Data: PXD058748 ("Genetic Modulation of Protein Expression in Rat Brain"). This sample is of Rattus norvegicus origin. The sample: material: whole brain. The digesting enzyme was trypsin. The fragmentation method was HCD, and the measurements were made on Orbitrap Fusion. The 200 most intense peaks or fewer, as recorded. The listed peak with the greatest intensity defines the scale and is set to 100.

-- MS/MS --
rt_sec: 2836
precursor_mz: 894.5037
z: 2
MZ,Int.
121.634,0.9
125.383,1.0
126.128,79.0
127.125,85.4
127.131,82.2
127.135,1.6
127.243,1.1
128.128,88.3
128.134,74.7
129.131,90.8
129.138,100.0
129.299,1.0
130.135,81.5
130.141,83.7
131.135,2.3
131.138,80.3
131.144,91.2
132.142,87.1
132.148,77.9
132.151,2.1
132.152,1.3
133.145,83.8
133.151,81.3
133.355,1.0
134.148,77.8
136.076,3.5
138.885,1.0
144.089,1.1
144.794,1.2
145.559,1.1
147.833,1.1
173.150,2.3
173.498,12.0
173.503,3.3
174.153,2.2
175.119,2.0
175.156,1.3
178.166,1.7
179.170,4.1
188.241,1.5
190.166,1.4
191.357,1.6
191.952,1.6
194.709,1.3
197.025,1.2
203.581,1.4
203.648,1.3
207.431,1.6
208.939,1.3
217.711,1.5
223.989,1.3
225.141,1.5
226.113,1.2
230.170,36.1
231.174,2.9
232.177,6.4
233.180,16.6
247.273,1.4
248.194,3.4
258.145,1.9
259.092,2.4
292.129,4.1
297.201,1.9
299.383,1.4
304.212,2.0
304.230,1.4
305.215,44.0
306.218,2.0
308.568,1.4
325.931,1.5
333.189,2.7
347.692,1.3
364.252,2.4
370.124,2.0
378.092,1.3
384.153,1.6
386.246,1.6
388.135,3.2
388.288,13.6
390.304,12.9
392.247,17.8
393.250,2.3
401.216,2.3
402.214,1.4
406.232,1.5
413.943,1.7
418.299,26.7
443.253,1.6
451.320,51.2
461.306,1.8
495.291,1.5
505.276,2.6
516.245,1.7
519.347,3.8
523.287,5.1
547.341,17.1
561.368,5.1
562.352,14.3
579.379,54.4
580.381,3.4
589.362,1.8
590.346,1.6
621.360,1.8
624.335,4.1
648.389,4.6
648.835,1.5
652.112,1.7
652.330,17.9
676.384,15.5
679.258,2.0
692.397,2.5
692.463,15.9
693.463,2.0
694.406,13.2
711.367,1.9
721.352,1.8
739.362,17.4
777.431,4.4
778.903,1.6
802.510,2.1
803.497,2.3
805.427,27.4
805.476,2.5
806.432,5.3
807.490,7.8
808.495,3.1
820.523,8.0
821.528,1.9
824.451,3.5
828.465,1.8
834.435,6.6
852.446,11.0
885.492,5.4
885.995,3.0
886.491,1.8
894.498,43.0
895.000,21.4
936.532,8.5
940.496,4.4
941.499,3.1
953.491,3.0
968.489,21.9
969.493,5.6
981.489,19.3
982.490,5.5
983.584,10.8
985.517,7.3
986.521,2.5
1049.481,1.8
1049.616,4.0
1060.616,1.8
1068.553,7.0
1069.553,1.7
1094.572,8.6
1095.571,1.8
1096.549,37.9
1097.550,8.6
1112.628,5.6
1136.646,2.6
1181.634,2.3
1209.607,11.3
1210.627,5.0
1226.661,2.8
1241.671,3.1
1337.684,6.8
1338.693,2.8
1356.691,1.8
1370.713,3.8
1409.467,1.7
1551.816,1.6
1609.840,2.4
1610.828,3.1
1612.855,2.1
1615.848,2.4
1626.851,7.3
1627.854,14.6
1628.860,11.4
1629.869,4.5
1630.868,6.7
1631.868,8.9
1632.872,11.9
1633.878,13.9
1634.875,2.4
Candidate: (tmtpro)-LEEEYQIQK(tmtpro) (near certain)
Modified residues: a TMTpro tag on the N-terminus and a TMTpro tag on K9
Formula: C68[13C]14H132N14[15N]4O25
Precursor mass error: -1.9 ppm
Intensity explained: 77%
Bond coverage: 8 of 8
Observed mass: 1786.993 Da
Order not fixed by the main ion series: none
Annotated peaks: 451.320 (y1); 579.379 (y2); 692.463 (y3); 820.523 (y4); 983.584 (y5); 1112.628 (y6); 1241.671 (y7); 1370.713 (y8); 418.299 (b1); 547.341 (b2); 676.384 (b3); 805.427 (b4); 968.489 (b5); 1096.549 (b6); 1337.684 (b8); 561.368 (y2-H2O); 562.352 (y2-NH3); 802.510 (y4-H2O); 803.497 (y4-NH3); 390.304 (a1); 519.347 (a2); 648.389 (a3); 777.431 (a4); 940.496 (a5); 1068.553 (a6); 885.492 (precursor-H2O^2); 259.092 (int. EE); 292.129 (int. YQ); 370.124 (int. EEE-H2O); 388.135 (int. EEE); 136.076 (Imm-Y); 305.215 (tag ion); 126.128 (reporter); 127.125 (reporter); 127.131 (reporter); 127.135 (reporter); 128.128 (reporter); 128.134 (reporter); 129.131 (reporter); 129.138 (reporter); 130.135 (reporter); 130.141 (reporter); 131.135 (reporter); 131.138 (reporter); 131.144 (reporter); 132.142 (reporter); 132.148 (reporter); 132.151 (reporter); 132.152 (reporter); 133.145 (reporter); 133.151 (reporter); 134.148 (reporter); 306.218 (tag ion iso1); 580.381 (y2 iso1); 693.463 (y3 iso1); 806.432 (b4 iso1); 821.528 (y4 iso1); 885.995 (precursor-H2O^2 iso1); 886.491 (precursor-H2O^2 iso2); 941.499 (a5 iso1); 969.493 (b5 iso1); 1069.553 (a6 iso1); 1097.550 (b6 iso1); 1338.693 (b8 iso1)
Further peaks fit a co-eluting peptide: (tmtpro)-SMESIEIDQK(tmtpro), 2+, precursor 894.49. Ions: 523.287 (b2); 652.330 (b3); 694.406 (y3); 739.362 (b4); 807.490 (y4); 852.446 (b5); 936.532 (y5); 981.489 (b6); 1049.616 (y6); 1094.572 (b7); 1136.646 (y7); 1209.607 (b8)